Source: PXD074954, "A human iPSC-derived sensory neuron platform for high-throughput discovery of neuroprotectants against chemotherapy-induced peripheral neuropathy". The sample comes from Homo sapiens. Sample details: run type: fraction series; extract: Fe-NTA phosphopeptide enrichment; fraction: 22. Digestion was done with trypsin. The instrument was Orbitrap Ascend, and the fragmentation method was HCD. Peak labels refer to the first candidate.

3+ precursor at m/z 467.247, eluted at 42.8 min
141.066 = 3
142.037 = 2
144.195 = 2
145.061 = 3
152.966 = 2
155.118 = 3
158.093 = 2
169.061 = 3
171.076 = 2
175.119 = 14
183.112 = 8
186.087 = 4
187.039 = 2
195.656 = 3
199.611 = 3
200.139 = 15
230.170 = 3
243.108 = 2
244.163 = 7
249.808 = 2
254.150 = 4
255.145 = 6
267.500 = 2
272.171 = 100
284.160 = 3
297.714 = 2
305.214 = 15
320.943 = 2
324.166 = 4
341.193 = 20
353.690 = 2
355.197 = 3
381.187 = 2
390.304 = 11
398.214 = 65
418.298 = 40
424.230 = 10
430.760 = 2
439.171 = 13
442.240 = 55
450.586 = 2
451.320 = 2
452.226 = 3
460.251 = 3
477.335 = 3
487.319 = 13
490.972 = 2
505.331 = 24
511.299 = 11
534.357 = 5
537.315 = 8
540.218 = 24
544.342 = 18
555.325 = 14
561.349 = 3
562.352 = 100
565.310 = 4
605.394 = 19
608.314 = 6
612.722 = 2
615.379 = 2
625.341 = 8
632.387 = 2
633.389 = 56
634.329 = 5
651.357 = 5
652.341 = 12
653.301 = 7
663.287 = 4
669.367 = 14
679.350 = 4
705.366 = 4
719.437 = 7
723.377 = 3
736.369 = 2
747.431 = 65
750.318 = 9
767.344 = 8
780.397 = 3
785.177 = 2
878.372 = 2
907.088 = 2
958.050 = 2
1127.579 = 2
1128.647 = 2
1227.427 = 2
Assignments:
mz,ion
175.119,y1
272.171,y2
439.171,y3
540.218,y4
653.301,y5
767.344,y6
418.298,b1
505.331,b2
562.352,b3
633.389,b4
747.431,b5
158.093,y1-NH3
255.145,y2-NH3
341.193,y3-H3PO4
442.240,y4-H3PO4
555.325,y5-H3PO4
669.367,y6-H3PO4
750.318,y6-NH3
878.372,y8-NH3
487.319,b2-H2O
544.342,b3-H2O
615.379,b4-H2O
390.304,a1
477.335,a2
534.357,a3
605.394,a4
719.437,a5
145.061,int(SG)
186.087,int(AN)
243.108,int(GAN)
305.214,cleaved tag
Putative peptide: [TMTpro]-LSGANLTS[Phospho]PR - secure, 99%
Modified residues: a TMTpro tag on the N-terminus and phosphorylation on S8 | Matched intensity: 72% | Bonds covered: 9 of 9 | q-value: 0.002 | Peptide ends: one end was not made by the enzyme | Order not shown by the fragments: none